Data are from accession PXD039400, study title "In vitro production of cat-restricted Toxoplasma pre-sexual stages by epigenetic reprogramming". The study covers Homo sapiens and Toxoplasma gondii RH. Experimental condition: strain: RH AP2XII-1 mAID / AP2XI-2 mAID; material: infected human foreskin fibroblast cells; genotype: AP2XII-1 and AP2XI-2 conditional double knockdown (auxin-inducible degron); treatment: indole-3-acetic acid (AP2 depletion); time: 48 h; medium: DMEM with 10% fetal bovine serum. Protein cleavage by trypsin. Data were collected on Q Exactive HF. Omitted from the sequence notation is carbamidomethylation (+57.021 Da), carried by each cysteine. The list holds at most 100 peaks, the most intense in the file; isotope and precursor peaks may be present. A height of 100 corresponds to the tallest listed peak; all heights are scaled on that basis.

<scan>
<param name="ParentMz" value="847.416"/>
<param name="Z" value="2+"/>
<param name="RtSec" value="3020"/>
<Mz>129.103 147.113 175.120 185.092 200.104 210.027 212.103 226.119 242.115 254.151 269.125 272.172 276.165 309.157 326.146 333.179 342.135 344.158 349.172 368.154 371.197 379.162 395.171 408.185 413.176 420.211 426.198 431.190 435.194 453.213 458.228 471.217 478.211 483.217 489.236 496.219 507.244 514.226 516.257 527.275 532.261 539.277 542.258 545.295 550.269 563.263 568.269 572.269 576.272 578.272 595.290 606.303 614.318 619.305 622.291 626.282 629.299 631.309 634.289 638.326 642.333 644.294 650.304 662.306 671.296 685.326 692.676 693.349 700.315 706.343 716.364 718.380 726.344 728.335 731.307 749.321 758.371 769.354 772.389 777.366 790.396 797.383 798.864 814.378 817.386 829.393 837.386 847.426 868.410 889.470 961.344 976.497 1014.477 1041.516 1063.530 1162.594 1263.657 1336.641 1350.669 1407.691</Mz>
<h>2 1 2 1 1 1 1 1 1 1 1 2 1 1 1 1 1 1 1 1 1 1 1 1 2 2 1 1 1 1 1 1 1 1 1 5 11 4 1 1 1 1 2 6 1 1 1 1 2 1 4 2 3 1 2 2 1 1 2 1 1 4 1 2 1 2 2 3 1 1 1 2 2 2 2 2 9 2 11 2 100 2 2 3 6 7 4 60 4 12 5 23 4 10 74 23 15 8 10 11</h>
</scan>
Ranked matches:
#1 AAGSGSTVSSVPSVSSGEK | 99%
Modified residues: none
Calculated mass: 1692.8166 Da
Share of listed intensity explained: 60%
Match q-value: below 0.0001
From protein: DnaJ domain-containing protein (TGRH88_045740, A0A7J6K0E0)
Residues: 302-320
Order not fixed by the main ion series: A1-G3, G17-E18
Explained peaks:
| m/z | ion |
|---|---|
| 129.103 | y1-H2O |
| 147.113 | y1 |
| 185.092 | internal PS |
| 200.104 | b3 |
| 269.125 | b4-H2O |
| 326.146 | b5-H2O |
| 333.179 | y3 |
| 344.158 | b5 |
| 371.197 | internal SSVP |
| 413.176 | b6-H2O |
| 420.211 | y4 |
| 431.190 | b6 |
| 458.228 | internal PSVSS |
| 489.236 | y5-H2O |
| 507.244 | y5 |
| 514.226 | b7-H2O |
| 532.261 | y11 2+ |
| 606.303 | y6 |
| 631.309 | b8 |
| 693.349 | y7 |
| 700.315 | b9-H2O |
| 772.389 | y8-H2O |
| 790.396 | y8 |
| 889.470 | y9 |
| 976.497 | y10 |
| 1063.530 | y11 |
| 1162.594 | y12 |
| 1263.657 | y13 |
| 1350.669 | y14 |
| 1407.691 | y15 |